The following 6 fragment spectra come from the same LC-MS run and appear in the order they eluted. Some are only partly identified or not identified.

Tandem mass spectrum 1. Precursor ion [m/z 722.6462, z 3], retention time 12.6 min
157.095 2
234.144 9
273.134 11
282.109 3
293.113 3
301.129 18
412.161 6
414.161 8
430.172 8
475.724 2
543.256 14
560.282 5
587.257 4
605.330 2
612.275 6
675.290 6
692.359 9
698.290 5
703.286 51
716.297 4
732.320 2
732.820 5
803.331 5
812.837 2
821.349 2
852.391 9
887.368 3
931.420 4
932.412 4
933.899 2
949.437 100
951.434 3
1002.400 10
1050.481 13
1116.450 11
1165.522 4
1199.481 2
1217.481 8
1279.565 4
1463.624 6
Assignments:
y(2) 234.144
a(2) 273.134
YE internal 293.113
b(2) 301.129
b(3)-H2O 412.161
PSN[+0.9840]N internal 414.161
b(3) 430.172
b(4) 543.256
PC[+57.0215]SNK internal 587.257
y(5) 605.330
y(12)-NH3(2+) 675.290
y(6) 692.359
b(5) 703.286
y(13)(2+) 732.320
y(14)-H2O(2+) 803.331
y(7) 852.391
b(7) 887.368
y(8)-H2O 931.420
y(8)-NH3 932.412
y(8) 949.437
b(8) 1002.400
y(9) 1050.481
b(9) 1116.450
b(10)-H2O 1199.481
b(10) 1217.481
y(11) 1279.565
y(13) 1463.624
Proposed sequence: HYELC[+57.0215]PSN[+0.9840]NTPC[+57.0215]SNKESK
How sure: 55%
Could also be: HYELC[+57.0215]PSNN[+0.9840]TPC[+57.0215]SNKESK, 40%
Same sequence; the site is what is uncertain.

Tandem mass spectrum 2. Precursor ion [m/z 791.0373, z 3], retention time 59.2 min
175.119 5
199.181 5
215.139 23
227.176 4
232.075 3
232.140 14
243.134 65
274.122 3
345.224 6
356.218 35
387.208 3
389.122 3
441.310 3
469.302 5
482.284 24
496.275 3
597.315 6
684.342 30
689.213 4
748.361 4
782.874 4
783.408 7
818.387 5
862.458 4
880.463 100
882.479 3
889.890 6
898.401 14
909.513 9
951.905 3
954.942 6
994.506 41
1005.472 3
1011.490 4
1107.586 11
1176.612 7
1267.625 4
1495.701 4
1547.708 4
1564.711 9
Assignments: none
Proposed sequence: not identified

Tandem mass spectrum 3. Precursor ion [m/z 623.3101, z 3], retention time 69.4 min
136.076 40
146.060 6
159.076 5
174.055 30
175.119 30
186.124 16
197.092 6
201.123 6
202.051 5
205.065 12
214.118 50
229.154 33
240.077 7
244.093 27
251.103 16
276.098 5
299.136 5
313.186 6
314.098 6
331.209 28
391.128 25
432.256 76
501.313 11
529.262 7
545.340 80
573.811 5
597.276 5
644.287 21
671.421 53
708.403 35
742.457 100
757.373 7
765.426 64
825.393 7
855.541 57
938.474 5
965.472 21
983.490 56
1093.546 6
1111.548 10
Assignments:
Imm-Y 136.076
TG internal 159.076
y(1) 175.119
a(2) 186.124
b(2)-NH3 197.092
b(2) 214.118
W[+31.9898]G internal 276.098
b(3) 313.186
y(3) 331.209
y(4) 432.256
b(5) 529.262
y(5) 545.340
b(6) 644.287
y(6) 708.403
b(7) 757.373
y(7) 765.426
y(8)-H2O 965.472
y(8) 983.490
y(9)-H2O 1093.546
y(9) 1111.548
Proposed sequence: VNVDTDLQW[+31.9898]GYLTGVR
How sure: 90%

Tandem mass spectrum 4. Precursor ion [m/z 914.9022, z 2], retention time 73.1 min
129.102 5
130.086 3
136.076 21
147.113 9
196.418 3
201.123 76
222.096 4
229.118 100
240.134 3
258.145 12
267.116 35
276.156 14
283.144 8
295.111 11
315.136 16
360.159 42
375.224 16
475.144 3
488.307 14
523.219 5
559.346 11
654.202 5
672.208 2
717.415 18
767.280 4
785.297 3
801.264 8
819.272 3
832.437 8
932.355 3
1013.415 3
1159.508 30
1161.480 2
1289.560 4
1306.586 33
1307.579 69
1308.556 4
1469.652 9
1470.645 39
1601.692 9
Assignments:
y(1)-H2O 129.102
y(1)-NH3 130.086
Imm-Y 136.076
y(1) 147.113
a(2) 201.123
b(2) 229.118
y(2)-H2O 258.145
MY-CO internal 267.116
y(2) 276.156
MY internal 295.111
b(3) 360.159
y(3) 375.224
FN[-17.0265]DD internal 475.144
y(4) 488.307
b(4) 523.219
y(5) 559.346
y(7) 717.415
y(8) 832.437
y(11) 1159.508
y(12)-NH3 1289.560
y(12) 1306.586
y(13) 1469.652
Proposed sequence: DIMYFN[-17.0265]DDDGTALVEK
How sure: 70%
Could also be: none of these, 30%

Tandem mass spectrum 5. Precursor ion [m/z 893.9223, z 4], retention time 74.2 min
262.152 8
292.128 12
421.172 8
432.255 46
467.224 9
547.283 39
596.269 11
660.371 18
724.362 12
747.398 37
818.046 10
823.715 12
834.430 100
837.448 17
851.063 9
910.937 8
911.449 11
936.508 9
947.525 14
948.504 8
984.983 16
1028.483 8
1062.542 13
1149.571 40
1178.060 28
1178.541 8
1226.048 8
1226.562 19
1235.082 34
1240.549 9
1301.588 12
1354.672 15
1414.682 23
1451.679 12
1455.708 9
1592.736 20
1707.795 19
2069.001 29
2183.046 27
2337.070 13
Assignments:
y(2) 262.152
YQ internal 292.128
YQE internal 421.172
y(4) 432.255
y(5) 547.283
y(6) 660.371
y(7) 747.398
y(8) 834.430
y(10) 1062.542
y(11) 1149.571
b(10)-H2O 1226.562
b(11) 1301.588
b(12) 1414.682
Proposed sequence: VIAW[+15.9949]QHYNESGIYQEWTSSQSDISSIDGLSR
How sure: 30%
Could also be: none of these, 70%

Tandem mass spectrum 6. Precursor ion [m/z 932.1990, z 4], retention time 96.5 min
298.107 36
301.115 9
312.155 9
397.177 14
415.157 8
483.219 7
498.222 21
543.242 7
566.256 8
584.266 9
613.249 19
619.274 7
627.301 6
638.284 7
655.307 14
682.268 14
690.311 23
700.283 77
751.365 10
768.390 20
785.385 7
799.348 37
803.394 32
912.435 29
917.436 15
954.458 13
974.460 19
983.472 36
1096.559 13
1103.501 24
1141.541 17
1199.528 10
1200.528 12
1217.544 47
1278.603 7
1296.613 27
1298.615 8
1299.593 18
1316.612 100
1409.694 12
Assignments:
y(2) 298.107
NGE internal 301.115
PVD internal 312.155
y(3) 397.177
NGEN internal 415.157
PVDGN internal 483.219
y(4) 498.222
PSESAA internal 543.242
PVDGNT internal 584.266
y(5) 613.249
b(6) 619.274
y(6)-H2O 682.268
b(7) 690.311
y(6) 700.283
b(8)-H2O 785.385
y(7) 799.348
b(8) 803.394
y(8) 912.435
b(9) 917.436
b(10) 974.460
y(9) 983.472
y(10) 1096.559
b(11) 1103.501
b(12)-H2O 1199.528
b(12)-NH3 1200.528
b(12) 1217.544
b(13)-H2O 1298.615
b(13)-NH3 1299.593
b(13) 1316.612
Proposed sequence: FPSESAAINGENVPVDGNTAIADTGTTLALVSDTVC[+47.9847]K
How sure: 40%
Could also be: none of these, 60%

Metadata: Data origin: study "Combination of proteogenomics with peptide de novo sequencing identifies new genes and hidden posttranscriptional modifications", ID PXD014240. The sample comes from Sordaria macrospora. Conditions of this sample: strain: R19027 (wild type); genotype: wild type; genome: PRJNA391581; material: mycelium; time: 7 days; medium: BMM liquid medium; method: trypsin digestion, pH 8. The proteins underwent trypsin digestion.